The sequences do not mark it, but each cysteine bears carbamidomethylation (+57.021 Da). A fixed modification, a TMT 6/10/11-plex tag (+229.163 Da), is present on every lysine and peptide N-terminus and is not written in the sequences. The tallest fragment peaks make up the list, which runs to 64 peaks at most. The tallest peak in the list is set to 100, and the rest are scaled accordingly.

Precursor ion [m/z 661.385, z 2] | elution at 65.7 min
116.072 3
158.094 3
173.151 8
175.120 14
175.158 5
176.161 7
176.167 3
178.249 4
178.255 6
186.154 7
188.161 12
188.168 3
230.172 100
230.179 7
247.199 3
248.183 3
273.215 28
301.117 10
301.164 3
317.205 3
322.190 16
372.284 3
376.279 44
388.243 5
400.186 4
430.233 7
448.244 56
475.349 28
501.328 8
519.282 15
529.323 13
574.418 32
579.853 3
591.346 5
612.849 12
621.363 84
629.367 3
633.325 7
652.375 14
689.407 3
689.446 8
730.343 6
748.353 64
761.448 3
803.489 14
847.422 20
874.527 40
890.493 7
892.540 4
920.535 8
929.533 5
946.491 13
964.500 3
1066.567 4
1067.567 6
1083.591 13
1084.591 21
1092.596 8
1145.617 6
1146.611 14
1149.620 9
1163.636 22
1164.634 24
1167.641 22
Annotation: 230.172 cleaved tag | 301.117 int AND | 376.279 y1+ | 400.186 int ANDV | 448.244 b1+ | 475.349 y2+ | 519.282 b2+ | 574.418 y3+ | 633.325 b3+ | 652.375 parent-H2O++ | 689.446 y4+ | 730.343 b4-H2O+ | 748.353 b4+ | 803.489 y5+ | 847.422 b5+ | 874.527 y6+ | 946.491 b6+
Ranked matches:
  W(diox)ANDVVK | 0.90
Mods: dioxidation on W1
Molecular formula: C54[13C]8H98N12[15N]2O17
Monoisotopic mass: 1320.7443 Da
Explained intensity: 51%
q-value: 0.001
From protein: Citryl-CoA lyase (Dhaf_3086, B8G048)
Protein positions: 243-249

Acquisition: The sample is from Desulfitobacterium hafniense DCB-2. Conditions of this sample: strain: DCB-2; material: cells; extract: OFF-Gel peptide fraction; fraction: 06. The digestion used trypsin. Note that the data were acquired on Orbitrap Fusion Lumos with HCD fragmentation.